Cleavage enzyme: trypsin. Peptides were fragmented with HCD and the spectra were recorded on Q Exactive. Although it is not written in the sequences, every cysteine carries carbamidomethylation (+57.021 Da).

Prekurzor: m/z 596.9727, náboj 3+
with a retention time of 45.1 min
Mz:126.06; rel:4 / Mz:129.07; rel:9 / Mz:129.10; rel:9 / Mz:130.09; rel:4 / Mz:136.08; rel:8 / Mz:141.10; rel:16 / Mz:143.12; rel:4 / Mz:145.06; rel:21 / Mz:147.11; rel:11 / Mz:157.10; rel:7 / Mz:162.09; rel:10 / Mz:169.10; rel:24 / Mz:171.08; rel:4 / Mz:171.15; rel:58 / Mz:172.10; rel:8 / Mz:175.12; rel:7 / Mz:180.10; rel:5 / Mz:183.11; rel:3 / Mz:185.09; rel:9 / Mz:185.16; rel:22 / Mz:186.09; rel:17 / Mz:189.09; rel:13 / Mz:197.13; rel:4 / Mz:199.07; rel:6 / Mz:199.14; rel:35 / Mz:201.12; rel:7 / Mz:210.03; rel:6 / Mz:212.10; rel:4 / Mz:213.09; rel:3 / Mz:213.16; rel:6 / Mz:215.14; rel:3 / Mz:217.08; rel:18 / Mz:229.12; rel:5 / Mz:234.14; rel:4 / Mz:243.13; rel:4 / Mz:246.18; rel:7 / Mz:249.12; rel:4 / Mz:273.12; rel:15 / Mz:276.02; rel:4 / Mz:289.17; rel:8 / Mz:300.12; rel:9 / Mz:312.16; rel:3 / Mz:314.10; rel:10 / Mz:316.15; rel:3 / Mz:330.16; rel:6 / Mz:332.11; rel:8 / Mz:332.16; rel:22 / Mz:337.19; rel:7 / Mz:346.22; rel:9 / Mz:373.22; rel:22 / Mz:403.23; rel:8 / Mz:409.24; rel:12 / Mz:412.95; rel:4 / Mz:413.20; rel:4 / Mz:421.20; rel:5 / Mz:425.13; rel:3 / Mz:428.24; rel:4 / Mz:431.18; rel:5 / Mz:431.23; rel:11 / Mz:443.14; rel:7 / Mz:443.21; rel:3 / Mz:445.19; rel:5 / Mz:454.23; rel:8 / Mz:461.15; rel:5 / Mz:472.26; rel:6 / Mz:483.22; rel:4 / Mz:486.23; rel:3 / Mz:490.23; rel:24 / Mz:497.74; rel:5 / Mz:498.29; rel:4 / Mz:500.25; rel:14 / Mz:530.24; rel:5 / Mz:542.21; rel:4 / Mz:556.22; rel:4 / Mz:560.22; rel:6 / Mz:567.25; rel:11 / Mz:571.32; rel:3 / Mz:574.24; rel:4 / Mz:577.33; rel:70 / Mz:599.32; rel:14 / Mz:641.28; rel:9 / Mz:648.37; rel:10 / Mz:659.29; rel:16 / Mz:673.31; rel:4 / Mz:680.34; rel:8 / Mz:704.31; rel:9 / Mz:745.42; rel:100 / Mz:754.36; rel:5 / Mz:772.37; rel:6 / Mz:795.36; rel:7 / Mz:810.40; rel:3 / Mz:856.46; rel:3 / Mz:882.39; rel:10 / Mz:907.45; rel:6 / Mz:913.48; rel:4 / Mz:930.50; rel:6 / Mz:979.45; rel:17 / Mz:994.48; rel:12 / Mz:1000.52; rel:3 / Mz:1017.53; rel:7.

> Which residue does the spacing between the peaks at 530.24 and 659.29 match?
The observed gap, 129.05, agrees with the residue mass of glutamate (E), 129.04.

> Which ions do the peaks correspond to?
745.42 = y7 | 577.33 = y5 | 171.15 = a2 | 199.14 = b2 | 169.10 = int PA | 332.16 = int PAY | 373.22 = y7^2 | 145.06 = int SG | 217.08 = int SE | 186.09 = int GQ | 659.29 = b6 | 141.10 = int PA-CO | 273.12 = int SGQ | 500.25 = int PAPAY | 599.32 = int PAPAYV | 189.09 = int SE-CO | 409.24 = y3 | 431.23 = int PAYV | 147.11 = y1 | 648.37 = y6 | 314.10 = int EDS-H2O | 641.28 = b6-H2O | 129.10 = y1-H2O | 136.08 = immonium Y | 332.11 = int EDS | 289.17 = y5^2 | 201.12 = int LS | 1017.53 = y10 | 246.18 = y2 | 337.19 = int PAPA | 330.16 = int SEL | 199.07 = int SE-H2O | 772.37 = b7 | 930.50 = y9 | 229.12 = int VE | 431.18 = int VEDS | 461.15 = int EDSE | 445.19 = int DSEL | 754.36 = b7-H2O | 530.24 = b5 | 913.48 = y9-NH3 | 130.09 = y1-NH3 | 243.13 = int EL | 215.14 = int EL-CO | 856.46 = y8-NH3 | 443.21 = b4 | 1000.52 = y10-NH3 | 183.11 = int LS-H2O | 312.16 = int SEL-H2O

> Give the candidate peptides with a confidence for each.
VVEDSELSGQPAPAYVK - 0.99

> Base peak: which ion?
The peak at m/z 745.42 comes from y7, that is, the last 7 residues (PAPAYVK), charge 1+.